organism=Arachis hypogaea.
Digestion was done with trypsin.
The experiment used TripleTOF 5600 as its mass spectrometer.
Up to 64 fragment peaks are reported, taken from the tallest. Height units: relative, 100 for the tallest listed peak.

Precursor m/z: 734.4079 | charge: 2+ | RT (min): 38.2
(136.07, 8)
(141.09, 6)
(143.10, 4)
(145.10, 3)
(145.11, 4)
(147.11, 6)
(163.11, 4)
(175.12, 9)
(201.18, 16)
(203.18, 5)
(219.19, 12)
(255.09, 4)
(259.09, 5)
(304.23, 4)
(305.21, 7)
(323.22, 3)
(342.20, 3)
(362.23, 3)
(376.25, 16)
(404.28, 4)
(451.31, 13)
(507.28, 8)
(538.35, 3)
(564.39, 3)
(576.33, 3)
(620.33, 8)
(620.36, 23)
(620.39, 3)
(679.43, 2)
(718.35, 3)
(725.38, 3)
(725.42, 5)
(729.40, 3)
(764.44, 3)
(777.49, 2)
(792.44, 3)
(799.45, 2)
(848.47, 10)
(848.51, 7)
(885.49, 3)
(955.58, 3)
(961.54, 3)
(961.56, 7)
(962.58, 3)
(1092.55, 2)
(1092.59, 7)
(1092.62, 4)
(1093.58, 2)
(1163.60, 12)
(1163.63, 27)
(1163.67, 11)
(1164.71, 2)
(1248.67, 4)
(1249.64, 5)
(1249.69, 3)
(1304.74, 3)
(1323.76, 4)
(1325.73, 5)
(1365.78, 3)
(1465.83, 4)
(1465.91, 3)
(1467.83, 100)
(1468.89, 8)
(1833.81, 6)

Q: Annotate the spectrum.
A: 175.12 = y1, 620.36 = y5, 848.47 = y7, 961.54 = y8, 1092.59 = y9, 376.25 = b1, 507.28 = b2, 961.56 = b6, 718.35 = y6-NH3, 725.42 = prec-H2O++, 305.21 = intact tag

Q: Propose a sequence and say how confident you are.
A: (+304.21)-AMILDLQGFR
Match probability: 0.99

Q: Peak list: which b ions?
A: b1, b2 and b6.

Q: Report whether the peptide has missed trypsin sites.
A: None present.

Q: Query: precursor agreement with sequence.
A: The mass error is -14.3 ppm, as the calculated m/z is 734.4184.

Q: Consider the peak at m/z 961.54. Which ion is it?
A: The peak at m/z 961.54 is y8: the last 8 residues (ILDLQGFR), charge 1+.